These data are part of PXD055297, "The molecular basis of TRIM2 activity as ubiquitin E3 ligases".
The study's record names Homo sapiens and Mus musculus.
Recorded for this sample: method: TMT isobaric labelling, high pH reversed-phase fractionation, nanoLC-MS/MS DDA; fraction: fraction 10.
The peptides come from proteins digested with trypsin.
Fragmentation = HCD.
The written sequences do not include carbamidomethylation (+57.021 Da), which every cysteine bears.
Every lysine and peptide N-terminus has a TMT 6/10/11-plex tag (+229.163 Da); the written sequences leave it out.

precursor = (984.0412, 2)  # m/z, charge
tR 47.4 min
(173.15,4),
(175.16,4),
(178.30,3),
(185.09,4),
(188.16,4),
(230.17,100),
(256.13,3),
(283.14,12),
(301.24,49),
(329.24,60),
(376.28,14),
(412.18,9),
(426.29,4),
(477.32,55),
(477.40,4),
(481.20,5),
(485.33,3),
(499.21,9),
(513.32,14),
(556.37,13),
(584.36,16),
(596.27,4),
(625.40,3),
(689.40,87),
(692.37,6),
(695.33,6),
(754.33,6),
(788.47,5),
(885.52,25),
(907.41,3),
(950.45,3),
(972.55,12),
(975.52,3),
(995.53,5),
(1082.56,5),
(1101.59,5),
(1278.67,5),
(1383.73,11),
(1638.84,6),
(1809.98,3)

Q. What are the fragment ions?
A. {"y1 +K": 376.28, "y2 +T": 477.32, "y4 +PD": 689.40, "y5 +V": 788.47, "y6 +P": 885.52, "y7 +S": 972.55, "y8 +E": 1101.59, "y11 +PGQ": 1383.73, "y11(2+)": 692.37, "y14 +PSA": 1638.84, "b1 +V": 329.24, "b2 +P": 426.29, "b3 +S": 513.32, "b4 +A": 584.36, "b8": 995.53, "b9 +S": 1082.56, "a1": 301.24, "a3": 485.33, "a4": 556.37, "prec-NH3(2+)": 975.52, "internal-PS": 185.09, "internal-PSA": 256.13, "internal-PGQ": 283.14, "internal-PGQE": 412.18, "internal-PGQES": 499.21, "internal-PGQESP": 596.27, "cleaved tag": 230.17}

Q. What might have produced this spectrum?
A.
1) VPSAPGQESPVPDTK [confident]